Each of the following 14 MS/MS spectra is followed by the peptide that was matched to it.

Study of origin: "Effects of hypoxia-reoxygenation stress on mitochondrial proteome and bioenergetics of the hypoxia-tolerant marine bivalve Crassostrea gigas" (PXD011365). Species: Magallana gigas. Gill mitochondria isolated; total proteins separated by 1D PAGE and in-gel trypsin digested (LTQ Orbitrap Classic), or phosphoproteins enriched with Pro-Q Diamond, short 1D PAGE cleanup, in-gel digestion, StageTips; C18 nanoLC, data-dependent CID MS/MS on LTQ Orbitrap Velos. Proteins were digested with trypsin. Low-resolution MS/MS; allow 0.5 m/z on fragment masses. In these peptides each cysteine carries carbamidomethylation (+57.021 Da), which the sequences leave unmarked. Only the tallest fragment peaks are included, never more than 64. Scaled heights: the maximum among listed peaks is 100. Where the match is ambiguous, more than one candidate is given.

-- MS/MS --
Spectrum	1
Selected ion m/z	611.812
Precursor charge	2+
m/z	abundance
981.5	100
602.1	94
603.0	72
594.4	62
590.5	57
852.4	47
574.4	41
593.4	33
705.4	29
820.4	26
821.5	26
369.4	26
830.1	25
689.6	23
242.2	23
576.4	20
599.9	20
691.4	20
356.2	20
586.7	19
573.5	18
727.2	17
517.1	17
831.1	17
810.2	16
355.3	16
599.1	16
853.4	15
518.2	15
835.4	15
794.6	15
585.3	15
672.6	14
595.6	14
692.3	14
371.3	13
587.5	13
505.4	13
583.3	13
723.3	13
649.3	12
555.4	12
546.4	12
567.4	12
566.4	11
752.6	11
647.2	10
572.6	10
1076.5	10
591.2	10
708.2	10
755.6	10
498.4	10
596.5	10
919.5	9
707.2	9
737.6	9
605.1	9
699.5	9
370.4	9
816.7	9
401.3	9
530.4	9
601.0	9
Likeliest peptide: LQEFMGEIQK
Confidence: high, 99%
Interpreted peaks: 574.4 y5, 705.4 y6, 852.4 y7, 981.5 y8, 555.4 y9++, 242.2 b2, 518.2 b4, 649.3 b5, 835.4 b7, 1076.5 b9, 371.3 b3 or y3-NH3, 853.4 y7 iso1

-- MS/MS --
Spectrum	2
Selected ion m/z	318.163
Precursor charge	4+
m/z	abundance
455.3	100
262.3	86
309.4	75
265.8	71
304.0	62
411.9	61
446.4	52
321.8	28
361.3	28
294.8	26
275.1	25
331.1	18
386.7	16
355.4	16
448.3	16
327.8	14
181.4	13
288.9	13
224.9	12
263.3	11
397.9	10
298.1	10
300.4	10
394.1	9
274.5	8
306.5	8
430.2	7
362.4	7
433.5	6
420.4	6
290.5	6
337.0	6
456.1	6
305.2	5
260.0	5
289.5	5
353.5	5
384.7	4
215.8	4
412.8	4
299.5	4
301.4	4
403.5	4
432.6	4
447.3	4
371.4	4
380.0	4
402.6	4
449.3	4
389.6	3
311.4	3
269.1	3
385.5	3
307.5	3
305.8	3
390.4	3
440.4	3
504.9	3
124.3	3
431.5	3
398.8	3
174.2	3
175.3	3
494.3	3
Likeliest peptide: GHDRNELSVSR
Confidence: high, 98%
Interpreted peaks: 262.3 y2, 361.3 y3, 181.4 y3++, 448.3 y4, 355.4 b6++, 411.9 b7++, 275.1 b7+++, 455.3 b8++, 304.0 b8+++, 446.4 b8-H2O++, 224.9 y4++ or b4-H2O++, 362.4 y3 iso1

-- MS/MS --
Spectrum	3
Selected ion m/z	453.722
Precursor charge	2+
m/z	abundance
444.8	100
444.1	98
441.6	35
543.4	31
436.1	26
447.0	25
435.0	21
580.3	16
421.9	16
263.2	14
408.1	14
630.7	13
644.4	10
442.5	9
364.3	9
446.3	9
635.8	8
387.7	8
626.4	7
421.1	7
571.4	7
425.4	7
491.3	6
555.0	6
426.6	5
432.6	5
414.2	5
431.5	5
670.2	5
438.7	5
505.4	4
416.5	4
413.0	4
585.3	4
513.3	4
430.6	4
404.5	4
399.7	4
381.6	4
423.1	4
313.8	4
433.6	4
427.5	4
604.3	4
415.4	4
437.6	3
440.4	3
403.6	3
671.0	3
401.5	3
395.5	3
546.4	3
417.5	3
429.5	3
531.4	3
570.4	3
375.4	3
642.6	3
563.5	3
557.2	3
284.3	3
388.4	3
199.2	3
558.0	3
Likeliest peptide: M(ox)DTPATVR
Confidence: fairly high, 90%
Interpreted peaks: 446.3 y4, 543.4 y5, 644.4 y6, 364.3 b3, 626.4 y6-H2O, 263.2 b2 or y5-H2O++, 444.8 parent-H2O++

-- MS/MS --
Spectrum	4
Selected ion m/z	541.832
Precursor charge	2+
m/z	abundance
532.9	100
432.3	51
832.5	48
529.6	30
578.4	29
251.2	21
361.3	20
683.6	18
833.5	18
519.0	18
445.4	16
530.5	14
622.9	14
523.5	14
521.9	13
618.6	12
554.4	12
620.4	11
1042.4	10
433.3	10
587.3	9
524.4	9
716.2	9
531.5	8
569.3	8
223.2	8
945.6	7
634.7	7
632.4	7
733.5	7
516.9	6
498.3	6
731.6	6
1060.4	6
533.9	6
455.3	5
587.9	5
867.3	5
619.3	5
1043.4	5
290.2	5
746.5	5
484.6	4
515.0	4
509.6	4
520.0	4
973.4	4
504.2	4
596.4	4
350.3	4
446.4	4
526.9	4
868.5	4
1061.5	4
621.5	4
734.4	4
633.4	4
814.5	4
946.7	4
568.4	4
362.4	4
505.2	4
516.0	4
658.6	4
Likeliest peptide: HLTIVSLATK
Confidence: high, 98%
Interpreted peaks: 432.3 y4, 731.6 y7, 832.5 y8, 945.6 y9, 251.2 b2, 814.5 y8-H2O, 746.5 b7-H2O, 223.2 a2, 532.9 parent-H2O++, 433.3 y4 iso1, 833.5 y8 iso1, 946.7 y9 iso1

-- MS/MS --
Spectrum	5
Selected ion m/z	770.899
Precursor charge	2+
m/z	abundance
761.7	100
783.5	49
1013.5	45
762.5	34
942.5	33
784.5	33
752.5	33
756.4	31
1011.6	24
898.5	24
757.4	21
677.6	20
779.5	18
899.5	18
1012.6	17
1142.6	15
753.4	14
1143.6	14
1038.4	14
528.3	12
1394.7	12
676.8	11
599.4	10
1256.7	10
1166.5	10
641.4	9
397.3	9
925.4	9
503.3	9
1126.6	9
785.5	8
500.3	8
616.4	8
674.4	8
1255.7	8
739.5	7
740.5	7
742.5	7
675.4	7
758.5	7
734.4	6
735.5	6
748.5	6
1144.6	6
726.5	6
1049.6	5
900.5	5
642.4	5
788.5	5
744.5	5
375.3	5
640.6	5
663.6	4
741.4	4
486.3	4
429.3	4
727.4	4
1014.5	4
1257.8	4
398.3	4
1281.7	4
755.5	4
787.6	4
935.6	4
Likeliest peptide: VDEALAYYLQDLK
Confidence: high, 99%
Interpreted peaks: 375.3 y3, 503.3 y4, 616.4 y5, 779.5 y6, 942.5 y7, 1013.5 y8, 1126.6 y9, 528.3 b5, 925.4 b8, 1038.4 b9, 1166.5 b10, 1281.7 b11, 1394.7 b12, 486.3 y4-NH3, 397.3 b4-H2O, 744.5 b7-H2O, 500.3 a5, 734.4 a7, 761.7 parent-H2O++, 1014.5 y8 iso1

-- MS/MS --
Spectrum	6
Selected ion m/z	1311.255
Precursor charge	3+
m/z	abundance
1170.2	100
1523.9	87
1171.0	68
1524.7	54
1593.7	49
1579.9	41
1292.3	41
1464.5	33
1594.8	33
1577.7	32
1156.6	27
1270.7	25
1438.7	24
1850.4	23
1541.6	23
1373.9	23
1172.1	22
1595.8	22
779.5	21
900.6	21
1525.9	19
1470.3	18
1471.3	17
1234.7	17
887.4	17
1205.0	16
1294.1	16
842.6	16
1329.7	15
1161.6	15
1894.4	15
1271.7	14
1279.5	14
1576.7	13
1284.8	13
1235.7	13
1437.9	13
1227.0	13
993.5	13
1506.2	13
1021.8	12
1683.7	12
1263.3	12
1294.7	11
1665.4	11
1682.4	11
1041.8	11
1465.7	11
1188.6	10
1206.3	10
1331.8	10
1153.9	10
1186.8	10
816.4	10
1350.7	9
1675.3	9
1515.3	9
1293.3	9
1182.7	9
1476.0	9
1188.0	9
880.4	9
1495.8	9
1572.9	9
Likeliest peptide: QQLAEGFLGNGAYDEPSNENNCPGVNYLTSQCSVAK
Confidence: fairly high, 90%
Interpreted peaks: 779.5 y7, 880.4 y8, 993.5 y9, 1156.6 y10, 1270.7 y11, 1523.9 y14, 1683.7 y15, 842.6 y15++, 1170.2 y21++, 1234.7 y22++, 1292.3 y23++, 1373.9 y24++, 1437.9 y26++, 1579.9 y29++, 887.4 b8, 1464.5 b14, 1593.7 b15, 1205.0 b22++, 1331.8 b25++, 1470.3 b27++, 1576.7 b15-NH3, 1271.7 y11 iso1, 1465.7 b14 iso1, 1524.7 y14 iso1, 1594.8 b15 iso1

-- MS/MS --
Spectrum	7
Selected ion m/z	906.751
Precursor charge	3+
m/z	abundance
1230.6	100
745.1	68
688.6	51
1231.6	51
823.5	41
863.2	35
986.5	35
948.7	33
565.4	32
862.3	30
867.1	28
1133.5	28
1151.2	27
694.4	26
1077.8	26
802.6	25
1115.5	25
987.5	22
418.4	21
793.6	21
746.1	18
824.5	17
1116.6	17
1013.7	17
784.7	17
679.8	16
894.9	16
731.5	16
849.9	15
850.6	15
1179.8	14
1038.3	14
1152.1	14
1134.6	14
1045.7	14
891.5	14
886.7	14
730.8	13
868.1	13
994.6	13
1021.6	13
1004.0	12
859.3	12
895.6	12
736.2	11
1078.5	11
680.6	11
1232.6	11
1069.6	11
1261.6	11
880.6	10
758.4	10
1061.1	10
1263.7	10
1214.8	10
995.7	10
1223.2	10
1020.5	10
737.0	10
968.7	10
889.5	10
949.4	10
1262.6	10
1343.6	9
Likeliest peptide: LSHFLCDFLQNIDEYEEFGSVR
Confidence: high, 99%
Interpreted peaks: 418.4 y4, 565.4 y5, 694.4 y6, 823.5 y7, 986.5 y8, 1115.5 y9, 1230.6 y10, 1343.6 y11, 849.9 y14++, 1061.1 y17++, 758.4 b6, 1020.5 b8, 1133.5 b9, 1261.6 b10, 688.6 b11++, 745.1 b12++, 802.6 b13++, 867.1 b14++, 948.7 b15++, 1077.8 b17++, 1151.2 b18++, 1179.8 b19++, 1223.2 b20++, 1004.0 b16-H2O++, 1263.7 b21-H2O++, 793.6 y13++ or b13-H2O++, 824.5 y7 iso1, 987.5 y8 iso1, 1116.6 y9 iso1, 1134.6 b9 iso1, 1231.6 y10 iso1, 1262.6 b10 iso1

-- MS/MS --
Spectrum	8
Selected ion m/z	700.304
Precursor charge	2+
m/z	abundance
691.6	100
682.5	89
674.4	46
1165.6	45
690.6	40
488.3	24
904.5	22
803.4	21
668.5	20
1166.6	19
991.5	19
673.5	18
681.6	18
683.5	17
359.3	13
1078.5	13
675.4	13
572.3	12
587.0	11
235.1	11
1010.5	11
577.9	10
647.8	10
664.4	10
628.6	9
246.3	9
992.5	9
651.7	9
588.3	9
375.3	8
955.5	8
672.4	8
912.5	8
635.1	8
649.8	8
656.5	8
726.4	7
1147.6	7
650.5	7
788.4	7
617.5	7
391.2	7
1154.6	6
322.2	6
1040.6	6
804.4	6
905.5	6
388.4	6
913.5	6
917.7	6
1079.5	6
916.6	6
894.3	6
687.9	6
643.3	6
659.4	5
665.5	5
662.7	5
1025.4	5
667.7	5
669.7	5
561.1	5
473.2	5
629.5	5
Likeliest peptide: SM(ox)SSSTEGELEAR
Confidence: high, 99%
Interpreted peaks: 246.3 y2, 375.3 y3, 488.3 y4, 617.5 y5, 674.4 y6, 803.4 y7, 904.5 y8, 991.5 y9, 1078.5 y10, 1165.6 y11, 235.1 b2, 322.2 b3, 726.4 b7, 912.5 b9, 1025.4 b10, 1154.6 b11, 1147.6 y11-H2O, 391.2 b4-H2O, 894.3 b9-H2O, 691.6 parent-H2O++, 675.4 y6 iso1, 804.4 y7 iso1, 905.5 y8 iso1, 992.5 y9 iso1, 1079.5 y10 iso1, 1166.6 y11 iso1

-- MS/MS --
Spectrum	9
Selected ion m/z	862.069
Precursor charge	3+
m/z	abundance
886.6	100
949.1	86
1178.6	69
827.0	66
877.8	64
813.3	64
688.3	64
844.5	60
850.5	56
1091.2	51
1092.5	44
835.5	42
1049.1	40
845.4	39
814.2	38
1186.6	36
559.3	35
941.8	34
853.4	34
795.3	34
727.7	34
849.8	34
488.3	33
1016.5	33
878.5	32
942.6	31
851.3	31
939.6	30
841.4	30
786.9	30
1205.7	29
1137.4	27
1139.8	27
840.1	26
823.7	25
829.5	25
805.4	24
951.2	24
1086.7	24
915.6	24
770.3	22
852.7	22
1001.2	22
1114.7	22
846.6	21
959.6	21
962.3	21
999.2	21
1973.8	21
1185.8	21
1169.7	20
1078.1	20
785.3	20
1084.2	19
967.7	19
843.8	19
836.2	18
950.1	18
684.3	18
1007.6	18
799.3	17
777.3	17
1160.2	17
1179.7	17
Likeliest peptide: SCFGMTEPQVASSDATNIEASIIR
Confidence: fairly high, 90%
Interpreted peaks: 488.3 y4, 559.3 y5, 688.3 y6, 915.6 y8, 1016.5 y9, 886.6 y17++, 951.2 y18++, 1001.2 y19++, 684.3 b6, 813.3 b7, 1137.4 b10, 835.5 b16++, 949.1 b18++, 1049.1 b20++, 1092.5 b21++, 1205.7 b23++, 1086.7 y21-H2O++, 1160.2 y22-H2O++, 785.3 a7 or b15++, 814.2 b7 iso1

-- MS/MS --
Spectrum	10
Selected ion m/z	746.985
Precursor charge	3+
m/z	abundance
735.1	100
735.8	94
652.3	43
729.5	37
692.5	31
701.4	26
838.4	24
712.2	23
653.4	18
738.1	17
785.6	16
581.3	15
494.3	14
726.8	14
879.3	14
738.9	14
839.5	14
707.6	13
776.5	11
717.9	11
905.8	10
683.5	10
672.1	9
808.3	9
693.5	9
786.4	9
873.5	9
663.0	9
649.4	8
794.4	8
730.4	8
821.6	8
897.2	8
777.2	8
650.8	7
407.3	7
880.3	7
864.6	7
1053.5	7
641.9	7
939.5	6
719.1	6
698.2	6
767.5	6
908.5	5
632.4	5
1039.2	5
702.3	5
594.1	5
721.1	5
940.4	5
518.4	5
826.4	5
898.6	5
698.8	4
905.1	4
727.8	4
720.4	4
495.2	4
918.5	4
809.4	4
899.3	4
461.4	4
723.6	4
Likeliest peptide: ECDNHGIACENTSVASSPYK
Confidence: fairly high, 90%
Interpreted peaks: 407.3 y3, 494.3 y4, 581.3 y5, 652.3 y6, 838.4 y8, 939.5 y9, 1053.5 y10, 672.1 y12++, 707.6 y13++, 826.4 b7, 897.2 b8, 701.4 b12++, 794.4 b14++, 873.5 b16++, 663.0 y12-H2O++, 808.3 b7-H2O, 879.3 b8-H2O, 692.5 b12-H2O++, 735.8 b13-H2O++, 495.2 y4 iso1, 653.4 y6 iso1, 809.4 b7-H2O iso1, 839.5 y8 iso1

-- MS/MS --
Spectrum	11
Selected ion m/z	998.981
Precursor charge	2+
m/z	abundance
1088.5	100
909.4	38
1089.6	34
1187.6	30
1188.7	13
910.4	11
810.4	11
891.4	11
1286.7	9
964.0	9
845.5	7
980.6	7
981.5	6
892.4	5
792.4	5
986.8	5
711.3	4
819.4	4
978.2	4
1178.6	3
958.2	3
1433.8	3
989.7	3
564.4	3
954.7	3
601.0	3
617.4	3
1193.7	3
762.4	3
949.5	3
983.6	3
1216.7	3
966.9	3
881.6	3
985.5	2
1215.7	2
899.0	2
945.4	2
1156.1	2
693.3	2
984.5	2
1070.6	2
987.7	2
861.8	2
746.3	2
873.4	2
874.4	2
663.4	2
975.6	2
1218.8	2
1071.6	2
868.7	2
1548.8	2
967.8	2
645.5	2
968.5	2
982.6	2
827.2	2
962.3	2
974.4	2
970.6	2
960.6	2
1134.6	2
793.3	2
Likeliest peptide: M(ox)EATDFVVPTASDNSGLVK
Confidence: fairly high, 90%
Interpreted peaks: 617.4 y6, 819.4 y8, 1088.5 y11, 1187.6 y12, 1286.7 y13, 1433.8 y14, 1548.8 y15, 711.3 b6, 810.4 b7, 909.4 b8, 1178.6 b11, 873.4 y9-NH3, 1070.6 y11-H2O, 693.3 b6-H2O, 792.4 b7-H2O, 891.4 b8-H2O, 910.4 b8 iso1, 1089.6 y11 iso1, 1188.7 y12 iso1

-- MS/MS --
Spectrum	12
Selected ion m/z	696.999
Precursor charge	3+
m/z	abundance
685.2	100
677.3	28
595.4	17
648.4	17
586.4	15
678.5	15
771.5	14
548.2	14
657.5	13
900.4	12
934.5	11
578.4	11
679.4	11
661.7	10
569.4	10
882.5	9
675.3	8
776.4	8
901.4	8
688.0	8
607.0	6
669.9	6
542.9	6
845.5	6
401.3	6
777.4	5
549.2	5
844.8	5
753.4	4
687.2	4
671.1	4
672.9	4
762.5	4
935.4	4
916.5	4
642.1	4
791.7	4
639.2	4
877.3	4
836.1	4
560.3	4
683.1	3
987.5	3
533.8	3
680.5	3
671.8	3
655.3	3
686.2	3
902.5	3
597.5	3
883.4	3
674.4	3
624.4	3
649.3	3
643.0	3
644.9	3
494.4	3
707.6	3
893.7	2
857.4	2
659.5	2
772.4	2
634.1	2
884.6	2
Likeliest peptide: EGVAREEEPSAGTVEFPER
Confidence: high, 99%
Interpreted peaks: 401.3 y3, 548.2 y4, 677.3 y5, 776.4 y6, 877.3 y7, 934.5 y8, 595.4 y11++, 900.4 b8, 657.5 b13++, 771.5 b15++, 916.5 y8-H2O, 586.4 y11-H2O++, 882.5 b8-H2O, 569.4 b11-H2O++, 578.4 b11++ or y15+++, 549.2 y4 iso1, 678.5 y5 iso1, 777.4 y6 iso1, 901.4 b8 iso1, 935.4 y8 iso1

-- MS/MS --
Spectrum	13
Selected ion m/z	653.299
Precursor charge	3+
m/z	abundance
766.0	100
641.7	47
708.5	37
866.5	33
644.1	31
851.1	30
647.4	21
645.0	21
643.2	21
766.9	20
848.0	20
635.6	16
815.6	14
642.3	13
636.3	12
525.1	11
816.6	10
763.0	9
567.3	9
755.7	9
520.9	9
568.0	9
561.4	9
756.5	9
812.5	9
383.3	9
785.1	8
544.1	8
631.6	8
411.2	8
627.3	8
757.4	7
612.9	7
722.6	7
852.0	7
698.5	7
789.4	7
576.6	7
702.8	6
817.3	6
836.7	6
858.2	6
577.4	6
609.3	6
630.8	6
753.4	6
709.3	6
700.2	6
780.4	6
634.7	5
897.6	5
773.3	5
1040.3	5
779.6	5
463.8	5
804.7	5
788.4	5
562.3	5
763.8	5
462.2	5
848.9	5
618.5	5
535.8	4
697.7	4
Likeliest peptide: QEAVDNNFGGHDEEVAVK
Confidence: fairly high, 90%
Interpreted peaks: 789.4 y7, 520.9 y10++, 708.5 y13++, 766.0 y14++, 815.6 y15++, 851.1 y16++, 525.1 b5-H2O, 753.4 b7-H2O, 763.0 b14-H2O++, 812.5 b15-H2O++, 848.0 b16-H2O++, 647.4 parent-H2O+++

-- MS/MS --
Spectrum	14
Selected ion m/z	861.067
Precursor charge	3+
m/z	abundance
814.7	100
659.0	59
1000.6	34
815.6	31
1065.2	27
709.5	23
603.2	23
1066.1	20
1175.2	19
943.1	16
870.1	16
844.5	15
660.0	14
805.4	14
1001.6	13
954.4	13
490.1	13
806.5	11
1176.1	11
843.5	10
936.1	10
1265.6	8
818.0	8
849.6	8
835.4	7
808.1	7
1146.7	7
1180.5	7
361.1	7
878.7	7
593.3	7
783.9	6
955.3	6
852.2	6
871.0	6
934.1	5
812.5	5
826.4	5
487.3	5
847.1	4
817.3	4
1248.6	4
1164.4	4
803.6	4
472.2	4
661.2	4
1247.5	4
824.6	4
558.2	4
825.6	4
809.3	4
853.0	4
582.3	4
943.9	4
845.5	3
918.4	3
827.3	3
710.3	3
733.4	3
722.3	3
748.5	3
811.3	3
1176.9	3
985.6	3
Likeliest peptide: MTGYEDEQPLTPTNAKPDMSSIR
Confidence: high, 99%
Interpreted peaks: 593.3 y5, 805.4 y7, 659.0 y12++, 709.5 y13++, 814.7 y15++, 878.7 y16++, 943.1 y17++, 1000.6 y18++, 1065.2 y19++, 1175.2 y21++, 582.3 b5, 826.4 b7, 954.4 b8, 1164.4 b10, 1265.6 b11, 955.3 b8 iso1